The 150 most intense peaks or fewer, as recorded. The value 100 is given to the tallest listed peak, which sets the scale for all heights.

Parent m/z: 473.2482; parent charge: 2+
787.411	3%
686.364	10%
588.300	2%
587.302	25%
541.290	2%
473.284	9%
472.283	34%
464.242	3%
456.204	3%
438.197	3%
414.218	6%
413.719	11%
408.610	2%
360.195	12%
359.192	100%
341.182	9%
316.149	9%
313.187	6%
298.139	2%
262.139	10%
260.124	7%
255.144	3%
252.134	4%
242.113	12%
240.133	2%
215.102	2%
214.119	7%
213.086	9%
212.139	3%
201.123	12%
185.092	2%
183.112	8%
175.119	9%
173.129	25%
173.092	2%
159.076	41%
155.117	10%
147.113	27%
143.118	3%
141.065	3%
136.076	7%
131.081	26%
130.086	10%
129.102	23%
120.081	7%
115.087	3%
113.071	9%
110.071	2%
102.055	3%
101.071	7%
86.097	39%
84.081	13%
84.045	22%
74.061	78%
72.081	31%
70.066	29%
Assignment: TGTVDIPDK - very high
Modifications: none
Molecular formula: C40H68N10O16
Precursor error: +0.4 ppm
Explained intensity: 79%
Source protein: Large ribosomal subunit protein uL6 alpha-beta domain-containing protein (PANT1444_LOCUS13911, A0A7S0HTH0)
Location: 25-33
Organism: Phaeocystis antarctica
Observed mass: 944.482 Da
Stretches of unproven order: T1-G2, D5-I6
Peak labels: 359.192 b4, 74.061 a1, 159.076 b2, 86.097 immonium L/I, 72.081 immonium V, 70.066 immonium P, 147.113 y1, 131.081 a2, 587.302 b6, 173.129 TV-28 internal, 129.102 y1-18, 84.081 immonium K-17, 242.113 b3-18, 360.195 b4 M+1, 201.123 TV internal, 413.719 y8-18^2, 262.139 y2, 130.086 y1-17, 686.364 y6, 213.086 PD internal, 341.182 b4-18, 316.149 TVD internal, 183.112 TV-18 internal, 260.124 b3, 414.218 y8-18^2 M+1, 464.242 precursor-18^2, 787.411 y7, 456.204 b5-18, 141.065 b2-18, 588.300 b6 M+1, 215.102 VD internal, 185.092 PD-28 internal, 298.139 TVD-18 internal

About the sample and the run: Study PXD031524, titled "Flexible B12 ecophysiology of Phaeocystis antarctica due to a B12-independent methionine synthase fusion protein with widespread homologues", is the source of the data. Taxon: Phaeocystis antarctica. Proteins were subjected to digestion with trypsin. Instrument = Q Exactive.